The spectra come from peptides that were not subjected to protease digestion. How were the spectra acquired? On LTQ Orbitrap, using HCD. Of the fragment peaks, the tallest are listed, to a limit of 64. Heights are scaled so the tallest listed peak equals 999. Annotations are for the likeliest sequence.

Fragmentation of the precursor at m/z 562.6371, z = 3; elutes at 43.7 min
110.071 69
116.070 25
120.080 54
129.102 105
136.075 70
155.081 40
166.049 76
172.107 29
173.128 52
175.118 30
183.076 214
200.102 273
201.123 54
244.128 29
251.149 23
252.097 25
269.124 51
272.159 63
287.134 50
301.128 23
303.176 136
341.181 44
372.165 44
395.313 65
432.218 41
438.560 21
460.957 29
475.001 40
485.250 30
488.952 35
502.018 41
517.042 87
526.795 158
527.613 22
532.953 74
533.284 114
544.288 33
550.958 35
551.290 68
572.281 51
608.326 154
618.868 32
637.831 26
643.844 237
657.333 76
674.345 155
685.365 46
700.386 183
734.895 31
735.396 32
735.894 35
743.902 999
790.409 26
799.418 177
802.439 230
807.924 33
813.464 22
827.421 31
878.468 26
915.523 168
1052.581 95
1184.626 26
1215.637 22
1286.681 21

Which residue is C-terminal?
Arginine, i.e. R.

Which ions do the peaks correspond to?
y1 +R 175.118 | y2 +Q 303.176 | y3 +E 432.218 | y5 +IE 674.345 | y6 +K 802.439 | y7 +L 915.523 | y8 +H 1052.581 | y8 2+ 526.795 | y9 +Y 1215.637 | y9 2+ 608.326 | y10 +A 1286.681 | y10 2+ 643.844 | y11 2+ +I 700.386 | y12 2+ +S 743.902 | y13 2+ +Q 807.924 | b2 +AQ 200.102 | b3 +S 287.134 | y12-H2O 2+ 734.895 | y13-NH3 2+ 799.418 | b2-NH3 183.076 | b3-H2O 269.124 | a2 172.107 | int SI-CO 173.128 | int SI 201.123 | int HL 251.149 | int SIA 272.159 | int YH 301.128 | int AYH 372.165 | int IAYH 485.250 | imm H 110.071 | imm Y 136.075 | y12-H2O 2+ M+1 735.396 | y12-H2O 2+ M+2 735.894

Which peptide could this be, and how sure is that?
- AQSIAYHLKIEEQR [0.99]

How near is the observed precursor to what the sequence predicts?
Computed m/z 562.6372, giving -0.1 ppm error.

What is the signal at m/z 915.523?
For m/z 915.523, the assignment is y7: the last 7 residues (LKIEEQR), charge 1+.